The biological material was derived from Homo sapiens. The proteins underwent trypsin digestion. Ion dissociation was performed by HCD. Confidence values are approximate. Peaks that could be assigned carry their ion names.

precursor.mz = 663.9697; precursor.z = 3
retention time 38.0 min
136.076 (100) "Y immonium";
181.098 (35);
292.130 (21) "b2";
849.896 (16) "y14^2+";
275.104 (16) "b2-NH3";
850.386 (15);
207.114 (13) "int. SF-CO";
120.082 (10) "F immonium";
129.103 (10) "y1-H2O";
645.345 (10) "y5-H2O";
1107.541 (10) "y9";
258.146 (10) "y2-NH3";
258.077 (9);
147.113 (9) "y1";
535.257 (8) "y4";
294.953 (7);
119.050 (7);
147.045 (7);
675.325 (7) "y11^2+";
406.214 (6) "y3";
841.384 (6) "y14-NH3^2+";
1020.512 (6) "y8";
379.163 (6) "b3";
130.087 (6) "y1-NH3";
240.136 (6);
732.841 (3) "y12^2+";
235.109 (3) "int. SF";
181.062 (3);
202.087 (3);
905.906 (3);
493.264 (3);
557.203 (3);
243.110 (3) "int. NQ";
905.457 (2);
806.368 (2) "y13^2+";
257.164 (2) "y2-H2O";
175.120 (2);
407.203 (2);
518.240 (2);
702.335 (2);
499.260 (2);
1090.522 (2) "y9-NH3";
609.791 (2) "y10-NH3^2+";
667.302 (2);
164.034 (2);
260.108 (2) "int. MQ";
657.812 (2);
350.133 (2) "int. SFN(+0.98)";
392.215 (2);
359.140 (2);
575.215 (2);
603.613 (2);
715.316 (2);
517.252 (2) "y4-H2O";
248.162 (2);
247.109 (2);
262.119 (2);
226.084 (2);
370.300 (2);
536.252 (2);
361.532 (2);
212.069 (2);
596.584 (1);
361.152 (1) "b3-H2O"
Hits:
  YQSFN(+0.98)NQSDLEKEMQK: fairly high, 90%
  YQSFNN(+0.98)QSDLEKEMQK: very low, 5%
The doubt is over which residue is modified.
Modified residues: deamidation on N5; Calculated mass: 1988.8786 Da; Mass error: +4.4 ppm; Bond coverage: 9 of 15; Taxon: Homo sapiens; Observed mass: 1988.887 Da; Residues whose order the peaks leave open: Y1-Q2, N6-Q7, D9-K12, M14-Q15